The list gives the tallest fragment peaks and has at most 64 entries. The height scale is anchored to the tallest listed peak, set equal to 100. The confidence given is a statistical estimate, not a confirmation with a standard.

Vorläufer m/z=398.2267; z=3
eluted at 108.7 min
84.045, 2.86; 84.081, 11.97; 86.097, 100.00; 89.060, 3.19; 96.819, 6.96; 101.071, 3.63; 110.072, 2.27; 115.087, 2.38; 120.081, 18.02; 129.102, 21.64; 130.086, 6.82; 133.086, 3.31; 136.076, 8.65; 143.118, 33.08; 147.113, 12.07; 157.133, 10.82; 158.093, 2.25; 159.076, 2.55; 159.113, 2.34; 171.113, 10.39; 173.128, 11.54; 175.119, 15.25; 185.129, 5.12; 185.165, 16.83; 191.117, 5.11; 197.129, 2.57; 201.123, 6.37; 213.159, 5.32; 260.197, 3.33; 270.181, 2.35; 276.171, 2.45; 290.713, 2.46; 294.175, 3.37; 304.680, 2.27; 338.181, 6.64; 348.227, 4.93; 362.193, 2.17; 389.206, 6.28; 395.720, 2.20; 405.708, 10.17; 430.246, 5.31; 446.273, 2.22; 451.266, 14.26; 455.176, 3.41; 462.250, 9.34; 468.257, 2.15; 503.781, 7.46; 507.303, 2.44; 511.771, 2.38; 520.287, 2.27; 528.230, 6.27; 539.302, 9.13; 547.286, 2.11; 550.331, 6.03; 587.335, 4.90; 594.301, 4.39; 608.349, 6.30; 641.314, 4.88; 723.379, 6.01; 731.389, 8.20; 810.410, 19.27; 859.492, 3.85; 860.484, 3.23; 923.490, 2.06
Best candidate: GLVLSDTFK[Carbamidomethyl]R (fair, 75%)
Fragment matches:
84.045, 2.86 (unknown); 84.081, 11.97 (unknown); 86.097, 100.00 (imm(L/I)); 89.060, 3.19 (unknown); 96.819, 6.96 (unknown); 101.071, 3.63 (unknown); 110.072, 2.27 (unknown); 115.087, 2.38 (unknown); 120.081, 18.02 (imm(F)); 129.102, 21.64 (unknown); 130.086, 6.82 (unknown); 133.086, 3.31 (unknown); 136.076, 8.65 (unknown); 143.118, 33.08 (a(2)); 147.113, 12.07 (unknown); 157.133, 10.82 (unknown); 158.093, 2.25 (y(1)-NH3); 159.076, 2.55 (unknown); 159.113, 2.34 (unknown); 171.113, 10.39 (b(2)); 173.128, 11.54 (internal LS-CO); 175.119, 15.25 (y(1)); 185.129, 5.12 (unknown); 185.165, 16.83 (internal LV-CO); 191.117, 5.11 (unknown); 197.129, 2.57 (unknown); 201.123, 6.37 (internal LS); 213.159, 5.32 (internal LV); 260.197, 3.33 (unknown); 270.181, 2.35 (b(3)); 276.171, 2.45 (unknown); 290.713, 2.46 (unknown); 294.175, 3.37 (unknown); 304.680, 2.27 (y(4) 2+); 338.181, 6.64 (unknown); 348.227, 4.93 (unknown); 362.193, 2.17 (y(5) 2+); 389.206, 6.28 (unknown); 395.720, 2.20 (unknown); 405.708, 10.17 (y(6) 2+); 430.246, 5.31 (unknown); 446.273, 2.22 (unknown); 451.266, 14.26 (unknown); 455.176, 3.41 (unknown); 462.250, 9.34 (y(7) 2+); 468.257, 2.15 (unknown); 503.781, 7.46 (unknown); 507.303, 2.44 (y(3)); 511.771, 2.38 (unknown); 520.287, 2.27 (unknown); 528.230, 6.27 (unknown); 539.302, 9.13 (unknown); 547.286, 2.11 (unknown); 550.331, 6.03 (unknown); 587.335, 4.90 (unknown); 594.301, 4.39 (unknown); 608.349, 6.30 (y(4)); 641.314, 4.88 (unknown); 723.379, 6.01 (y(5)); 731.389, 8.20 (unknown); 810.410, 19.27 (y(6)); 859.492, 3.85 (unknown); 860.484, 3.23 (unknown); 923.490, 2.06 (y(7))

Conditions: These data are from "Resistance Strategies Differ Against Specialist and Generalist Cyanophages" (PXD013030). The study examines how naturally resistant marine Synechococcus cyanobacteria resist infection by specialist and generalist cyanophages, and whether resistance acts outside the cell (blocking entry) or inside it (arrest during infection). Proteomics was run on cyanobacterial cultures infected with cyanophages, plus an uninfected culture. Recorded for this sample: organism: Synechococcus; treatment: cyanophage infection. Digest: trypsin. Precursors were fragmented using HCD; instrument: Q Exactive.